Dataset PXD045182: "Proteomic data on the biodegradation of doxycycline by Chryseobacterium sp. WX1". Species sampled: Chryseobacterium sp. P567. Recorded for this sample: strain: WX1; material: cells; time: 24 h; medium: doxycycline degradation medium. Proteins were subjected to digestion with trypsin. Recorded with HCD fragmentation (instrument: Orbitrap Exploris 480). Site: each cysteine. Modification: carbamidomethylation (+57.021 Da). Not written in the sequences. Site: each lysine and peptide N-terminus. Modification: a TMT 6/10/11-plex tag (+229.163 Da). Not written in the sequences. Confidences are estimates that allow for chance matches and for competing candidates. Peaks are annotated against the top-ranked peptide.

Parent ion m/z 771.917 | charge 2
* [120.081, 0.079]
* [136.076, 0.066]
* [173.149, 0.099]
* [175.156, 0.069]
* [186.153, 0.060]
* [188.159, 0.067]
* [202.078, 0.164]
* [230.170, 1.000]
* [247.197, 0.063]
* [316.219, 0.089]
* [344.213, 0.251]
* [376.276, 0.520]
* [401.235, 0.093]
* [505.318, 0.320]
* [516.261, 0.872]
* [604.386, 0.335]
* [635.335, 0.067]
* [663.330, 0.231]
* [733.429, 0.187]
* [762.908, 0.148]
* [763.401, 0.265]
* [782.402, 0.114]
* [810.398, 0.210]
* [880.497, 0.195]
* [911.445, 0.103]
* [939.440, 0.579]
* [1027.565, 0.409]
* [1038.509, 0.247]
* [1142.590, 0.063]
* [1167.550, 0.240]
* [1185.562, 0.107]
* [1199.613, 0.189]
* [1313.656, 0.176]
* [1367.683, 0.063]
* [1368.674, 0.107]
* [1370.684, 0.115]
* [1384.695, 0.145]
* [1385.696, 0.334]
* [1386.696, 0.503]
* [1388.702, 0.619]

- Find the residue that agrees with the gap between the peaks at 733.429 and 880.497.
  The residue matching the gap of 147.068 is phenylalanine (F), residue mass 147.068.

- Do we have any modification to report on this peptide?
  No reportable modification.

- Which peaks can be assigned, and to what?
  376.276 y(1) | 505.318 y(2) | 604.386 y(3) | 733.429 y(4) | 880.497 y(5) | 1027.565 y(6) | 1142.590 y(7) | 1199.613 y(8) | 344.213 b(1) | 401.235 b(2) | 516.261 b(3) | 663.330 b(4) | 810.398 b(5) | 939.440 b(6) | 1038.509 b(7) | 1167.550 b(8) | 316.219 a(1) | 635.335 a(4) | 782.402 a(5) | 911.445 a(6) | 762.908 parent-18(2+) | 763.401 parent-17(2+) | 120.081 Imm-F | 230.170 cleaved tag

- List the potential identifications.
  NGDFFEVEK
Confidence: very high

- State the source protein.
  YceI family protein (EG352_21565, A0AAD0Z3Z6, Chryseobacterium indologenes), residues 91 to 99 (not unique: other genes encoding it, 4).

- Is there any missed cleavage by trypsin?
  No, none.

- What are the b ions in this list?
  b1, b2, b3, b4, b5, b6, b7 and b8.

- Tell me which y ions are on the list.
  y1, y2, y3, y4, y5, y6, y7 and y8.